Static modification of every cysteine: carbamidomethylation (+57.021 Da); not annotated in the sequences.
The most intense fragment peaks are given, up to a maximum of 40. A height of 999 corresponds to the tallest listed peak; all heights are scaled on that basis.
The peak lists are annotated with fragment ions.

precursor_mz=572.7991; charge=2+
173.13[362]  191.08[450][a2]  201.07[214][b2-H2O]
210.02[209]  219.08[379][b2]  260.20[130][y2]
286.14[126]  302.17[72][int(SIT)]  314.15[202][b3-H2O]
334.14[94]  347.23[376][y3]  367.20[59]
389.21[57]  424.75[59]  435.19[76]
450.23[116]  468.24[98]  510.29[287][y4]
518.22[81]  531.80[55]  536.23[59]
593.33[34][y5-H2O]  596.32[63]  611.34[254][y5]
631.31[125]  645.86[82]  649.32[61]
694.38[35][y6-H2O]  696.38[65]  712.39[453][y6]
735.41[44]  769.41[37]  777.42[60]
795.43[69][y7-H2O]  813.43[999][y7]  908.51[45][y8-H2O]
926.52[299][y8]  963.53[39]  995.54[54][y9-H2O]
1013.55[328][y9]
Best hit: MSITTTYSLK
Est. probability: 99%
Mods: none | Formula: C50H85N11O17S | Precursor mass error: -0.8 ppm | Explained intensity: 70% | Backbone bonds with an ion: 8 of 9 | From protein: Thyroxine-binding globulin (LOC106580072, A0A1S3NL72) | Position in protein: 333-342 | Taxon: Salmo salar | Order not shown by the fragments: L9-K10

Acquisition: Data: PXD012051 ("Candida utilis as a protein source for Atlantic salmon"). The analysed material came from Salmo salar. Sample conditions: material: blood plasma. The peptides result from digestion with trypsin. MS used: Q Exactive.